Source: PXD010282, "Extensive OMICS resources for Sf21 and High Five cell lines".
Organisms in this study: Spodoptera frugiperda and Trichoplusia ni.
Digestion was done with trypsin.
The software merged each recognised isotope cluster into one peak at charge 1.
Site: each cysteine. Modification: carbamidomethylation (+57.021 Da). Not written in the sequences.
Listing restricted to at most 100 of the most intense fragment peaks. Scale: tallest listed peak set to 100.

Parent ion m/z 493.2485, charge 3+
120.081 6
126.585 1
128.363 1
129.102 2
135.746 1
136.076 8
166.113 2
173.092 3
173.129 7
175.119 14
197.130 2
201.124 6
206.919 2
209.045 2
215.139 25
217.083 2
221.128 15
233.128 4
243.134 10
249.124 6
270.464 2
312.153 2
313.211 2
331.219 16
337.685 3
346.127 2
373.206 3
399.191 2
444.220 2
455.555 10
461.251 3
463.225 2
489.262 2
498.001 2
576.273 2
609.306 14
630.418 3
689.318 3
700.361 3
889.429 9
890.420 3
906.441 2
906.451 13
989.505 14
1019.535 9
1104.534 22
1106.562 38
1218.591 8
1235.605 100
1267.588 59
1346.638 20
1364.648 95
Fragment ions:
y1 175.12
y2 331.22
y2^2 166.11
y7 906.45
y8 1019.54
y9 1106.56
y10 1235.61
y11 1364.65
y11^3 455.56
b2 243.13
y2-H2O 313.21
y10-H2O^2 609.31
y11-H2O 1346.64
a2 215.14
internal-SI-CO 173.13
internal-SI 201.12
internal-ES 217.08
internal-EES 346.13
Proposed peptide: LEESISIMEDRR (near certain)
Modified residues: none
Monoisotopic mass: 1476.7242 Da
Share of listed intensity explained: 66%
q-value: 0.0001
Protein match: Protein lava lamp-like (LOC113508037, A0A7E5X0V2)
Protein positions: 1503-1514
Taxon: Trichoplusia ni
Order not shown by the fragments: S6-D10